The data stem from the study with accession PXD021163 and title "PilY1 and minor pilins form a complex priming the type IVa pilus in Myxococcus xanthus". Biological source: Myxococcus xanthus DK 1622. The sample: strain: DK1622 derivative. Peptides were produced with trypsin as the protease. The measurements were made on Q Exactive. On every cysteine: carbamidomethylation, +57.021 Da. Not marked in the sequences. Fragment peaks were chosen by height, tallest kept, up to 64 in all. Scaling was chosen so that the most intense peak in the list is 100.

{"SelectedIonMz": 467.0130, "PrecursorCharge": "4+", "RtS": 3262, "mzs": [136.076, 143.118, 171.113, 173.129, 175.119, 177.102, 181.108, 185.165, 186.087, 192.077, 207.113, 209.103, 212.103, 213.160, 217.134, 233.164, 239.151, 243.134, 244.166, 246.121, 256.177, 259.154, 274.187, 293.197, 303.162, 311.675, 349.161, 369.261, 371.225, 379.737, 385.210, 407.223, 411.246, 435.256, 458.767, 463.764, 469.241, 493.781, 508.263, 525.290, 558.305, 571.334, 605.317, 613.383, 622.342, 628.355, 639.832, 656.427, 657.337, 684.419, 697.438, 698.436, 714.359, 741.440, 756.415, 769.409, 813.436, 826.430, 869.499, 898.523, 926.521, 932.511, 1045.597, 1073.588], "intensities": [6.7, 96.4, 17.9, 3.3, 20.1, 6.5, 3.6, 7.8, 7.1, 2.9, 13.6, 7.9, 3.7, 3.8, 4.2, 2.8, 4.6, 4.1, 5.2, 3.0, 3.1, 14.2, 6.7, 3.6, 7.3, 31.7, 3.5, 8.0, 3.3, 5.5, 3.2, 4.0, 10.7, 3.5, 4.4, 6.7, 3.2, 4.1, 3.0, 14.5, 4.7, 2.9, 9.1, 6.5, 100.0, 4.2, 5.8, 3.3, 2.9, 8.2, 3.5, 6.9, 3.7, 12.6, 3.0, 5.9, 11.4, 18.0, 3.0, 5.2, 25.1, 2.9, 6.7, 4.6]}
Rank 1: GIIVRPFAGQGFPNHVR 99%
Mods: none
Molecular formula: C86H133N27O20
Theoretical neutral mass: 1864.0220 Da
Precursor mass error: +0.5 ppm
Matched intensity: 61%
Bonds covered: 8 of 16
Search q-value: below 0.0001
Protein's organism: Myxococcus xanthus
Measured neutral mass: 1864.023 Da
Stretches of unproven order: G1-I2, I3-Q10
Interpreted peaks: 143.12 a2, 171.11 b2, 175.12 y1, 185.17 internal-IV-CO, 186.09 internal-GQ, 212.10 internal-PN, 213.16 internal-IV, 256.18 y2-H2O, 274.19 y2, 303.16 y5-NH3++, 311.68 y5++, 349.16 internal-PNH, 369.26 internal-IVR, 385.21 y6++, 411.25 y3, 508.26 y4-NH3, 525.29 y4, 605.32 y5-NH3, 622.34 y5, 769.41 y6, 826.43 y7